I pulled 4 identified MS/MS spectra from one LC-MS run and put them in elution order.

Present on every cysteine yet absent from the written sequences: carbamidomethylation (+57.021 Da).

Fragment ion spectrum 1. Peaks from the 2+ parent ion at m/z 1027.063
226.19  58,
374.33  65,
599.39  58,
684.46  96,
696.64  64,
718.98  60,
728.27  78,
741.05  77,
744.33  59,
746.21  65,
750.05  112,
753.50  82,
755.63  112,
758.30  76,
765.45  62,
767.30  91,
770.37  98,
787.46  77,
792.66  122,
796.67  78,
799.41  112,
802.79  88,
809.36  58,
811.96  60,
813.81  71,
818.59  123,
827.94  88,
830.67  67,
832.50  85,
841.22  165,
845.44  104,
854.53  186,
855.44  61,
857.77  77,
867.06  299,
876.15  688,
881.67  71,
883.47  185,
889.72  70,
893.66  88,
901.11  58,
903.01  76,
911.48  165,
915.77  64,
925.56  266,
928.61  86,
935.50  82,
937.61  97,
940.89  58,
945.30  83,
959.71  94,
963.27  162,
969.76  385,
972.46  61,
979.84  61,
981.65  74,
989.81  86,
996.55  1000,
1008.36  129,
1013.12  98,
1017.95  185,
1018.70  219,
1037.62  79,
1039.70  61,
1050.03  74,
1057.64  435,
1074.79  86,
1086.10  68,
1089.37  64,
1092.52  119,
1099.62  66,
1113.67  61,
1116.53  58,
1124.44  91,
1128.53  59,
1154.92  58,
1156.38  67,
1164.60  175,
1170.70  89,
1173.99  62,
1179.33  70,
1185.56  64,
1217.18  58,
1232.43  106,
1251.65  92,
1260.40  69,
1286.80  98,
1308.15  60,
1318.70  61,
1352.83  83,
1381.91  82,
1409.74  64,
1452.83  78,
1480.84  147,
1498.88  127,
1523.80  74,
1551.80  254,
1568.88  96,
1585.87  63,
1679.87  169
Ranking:
* DGRGAAQNIIPASTGAAKAVGK (near certain)
Observed mass: 2052.111 Da
Marked peaks: y4 (374.33), y12 (1057.64), y13 (1170.70), y21^2+ (969.76), b8 (770.37), b9 (883.47), b10 (996.55), b12 (1164.60), b13 (1251.65), b14 (1352.83), b15 (1409.74), b16 (1480.84), b17 (1551.80), b18 (1679.87), b19^2+ (876.15), b20^2+ (925.56), y8-17 (684.46), y12-18 (1039.70), a16 (1452.83), a17 (1523.80), p-18^2+ (1017.95)

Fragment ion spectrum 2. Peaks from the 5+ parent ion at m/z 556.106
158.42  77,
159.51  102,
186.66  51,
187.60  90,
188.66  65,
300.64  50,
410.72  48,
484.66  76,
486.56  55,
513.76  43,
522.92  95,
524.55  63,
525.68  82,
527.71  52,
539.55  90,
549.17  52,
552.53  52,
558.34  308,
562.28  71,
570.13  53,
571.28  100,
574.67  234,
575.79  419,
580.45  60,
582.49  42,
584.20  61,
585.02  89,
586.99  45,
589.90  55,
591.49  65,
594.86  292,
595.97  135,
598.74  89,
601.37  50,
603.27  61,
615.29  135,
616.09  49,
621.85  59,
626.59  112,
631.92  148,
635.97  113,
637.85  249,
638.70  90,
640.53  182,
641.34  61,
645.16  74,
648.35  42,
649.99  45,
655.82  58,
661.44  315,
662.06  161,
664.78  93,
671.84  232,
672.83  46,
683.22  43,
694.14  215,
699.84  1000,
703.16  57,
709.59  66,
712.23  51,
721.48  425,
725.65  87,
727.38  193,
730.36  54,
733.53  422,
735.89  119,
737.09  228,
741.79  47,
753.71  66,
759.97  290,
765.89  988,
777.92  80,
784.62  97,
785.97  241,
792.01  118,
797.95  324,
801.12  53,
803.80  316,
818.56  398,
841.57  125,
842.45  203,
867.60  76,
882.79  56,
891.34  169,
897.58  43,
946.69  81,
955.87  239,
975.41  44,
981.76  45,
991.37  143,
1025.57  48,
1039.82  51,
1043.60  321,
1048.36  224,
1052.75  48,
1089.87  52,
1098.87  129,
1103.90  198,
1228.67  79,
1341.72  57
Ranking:
* ALGQNPTNAEVLKVLGKPKPEEMNAK (near certain)
Observed mass: 2775.494 Da
Marked peaks: y6 (721.48), y7 (818.56), y8 (946.69), y9 (1043.60), y11 (1228.67), y11^2+ (615.29), y12 (1341.72), y12^2+ (671.84), y15^2+ (841.57), y16^2+ (891.34), y17^2+ (955.87), y17^3+ (637.85), y18^2+ (991.37), y18^3+ (661.44), y19^2+ (1048.36), y20^2+ (1098.87), b16^2+ (803.80), y9-18 (1025.57)

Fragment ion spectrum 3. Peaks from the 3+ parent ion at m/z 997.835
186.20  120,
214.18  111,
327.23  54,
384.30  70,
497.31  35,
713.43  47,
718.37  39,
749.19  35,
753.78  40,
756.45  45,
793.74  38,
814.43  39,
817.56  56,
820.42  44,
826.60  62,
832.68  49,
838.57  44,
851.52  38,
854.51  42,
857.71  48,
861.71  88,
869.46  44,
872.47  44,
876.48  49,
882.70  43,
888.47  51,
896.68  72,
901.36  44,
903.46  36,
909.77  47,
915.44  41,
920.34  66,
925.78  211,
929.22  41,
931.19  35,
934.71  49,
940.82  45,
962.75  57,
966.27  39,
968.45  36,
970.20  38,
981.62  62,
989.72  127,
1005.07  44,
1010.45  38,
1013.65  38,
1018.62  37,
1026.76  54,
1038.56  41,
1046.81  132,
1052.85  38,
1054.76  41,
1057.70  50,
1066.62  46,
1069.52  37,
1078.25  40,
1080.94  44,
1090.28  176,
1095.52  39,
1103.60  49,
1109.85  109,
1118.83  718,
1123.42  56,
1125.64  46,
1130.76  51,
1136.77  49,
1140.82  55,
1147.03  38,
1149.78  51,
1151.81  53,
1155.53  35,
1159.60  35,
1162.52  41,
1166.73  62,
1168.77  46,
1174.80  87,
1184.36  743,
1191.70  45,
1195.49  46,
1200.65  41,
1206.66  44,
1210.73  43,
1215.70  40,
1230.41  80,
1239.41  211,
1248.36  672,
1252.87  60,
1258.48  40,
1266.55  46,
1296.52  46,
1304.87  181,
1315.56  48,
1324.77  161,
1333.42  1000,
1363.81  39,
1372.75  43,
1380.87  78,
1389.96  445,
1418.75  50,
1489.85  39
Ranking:
* NVIGLQMGSNQGASQAGMTGYGRPRQIIS (near certain)
Observed mass: 2990.483 Da
Marked peaks: y6 (713.43), y7 (869.46), y16^2+ (861.71), y18^2+ (925.78), y19^2+ (989.72), y20^2+ (1046.81), y21^2+ (1090.28), y22^2+ (1118.83), y23^2+ (1184.36), y24^2+ (1248.36), y25^2+ (1304.87), y26^2+ (1333.42), y27^2+ (1389.96), b2 (214.18), b3 (327.23), b4 (384.30), b5 (497.31), b7 (756.45), y7-18 (851.52), a2 (186.20), y22-18^2+ or y22-17^2+ (1109.85), y24-18^2+ or y24-17^2+ (1239.41)

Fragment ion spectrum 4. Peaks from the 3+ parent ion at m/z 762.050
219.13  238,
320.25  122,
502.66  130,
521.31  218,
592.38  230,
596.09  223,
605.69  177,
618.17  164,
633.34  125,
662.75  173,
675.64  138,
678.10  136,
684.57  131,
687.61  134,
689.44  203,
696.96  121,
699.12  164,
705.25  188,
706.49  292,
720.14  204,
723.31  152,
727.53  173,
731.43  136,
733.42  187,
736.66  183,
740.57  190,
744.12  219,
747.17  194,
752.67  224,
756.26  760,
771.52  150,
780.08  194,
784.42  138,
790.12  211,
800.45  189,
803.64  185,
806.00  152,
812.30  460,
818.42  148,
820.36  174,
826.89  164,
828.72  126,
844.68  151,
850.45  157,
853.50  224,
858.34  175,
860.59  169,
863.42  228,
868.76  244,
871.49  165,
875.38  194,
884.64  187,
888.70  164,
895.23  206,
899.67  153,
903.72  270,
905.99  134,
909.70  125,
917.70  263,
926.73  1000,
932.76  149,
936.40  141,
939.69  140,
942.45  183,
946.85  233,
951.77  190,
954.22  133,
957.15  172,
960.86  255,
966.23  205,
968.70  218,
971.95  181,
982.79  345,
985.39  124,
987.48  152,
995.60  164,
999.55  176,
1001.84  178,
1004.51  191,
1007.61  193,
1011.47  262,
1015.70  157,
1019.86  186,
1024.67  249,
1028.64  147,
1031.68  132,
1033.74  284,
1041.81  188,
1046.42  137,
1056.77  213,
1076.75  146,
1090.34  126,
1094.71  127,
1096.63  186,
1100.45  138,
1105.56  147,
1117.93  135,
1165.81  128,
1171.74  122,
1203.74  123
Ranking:
* M(ox)KYKAISEELDNALNDITSL (near certain)
Observed mass: 2283.128 Da
Marked peaks: y2 (219.13), y3 (320.25), b9 (1096.63), b12^2+ (720.14), b14^2+ (812.30), b16^2+ (926.73), b17^2+ (982.79), b18^2+ (1033.74), b6-18 (733.42), p-18^3+ (756.26)

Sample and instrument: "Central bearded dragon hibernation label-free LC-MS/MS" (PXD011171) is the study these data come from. Source organism: Pogona vitticeps. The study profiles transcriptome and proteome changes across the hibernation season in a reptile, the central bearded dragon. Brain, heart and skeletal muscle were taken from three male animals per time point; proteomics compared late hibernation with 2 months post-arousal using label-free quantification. Protein cleavage by trypsin. The mass spectrometer was Orbitrap Fusion Lumos. Fragment tolerance: 0.5 m/z.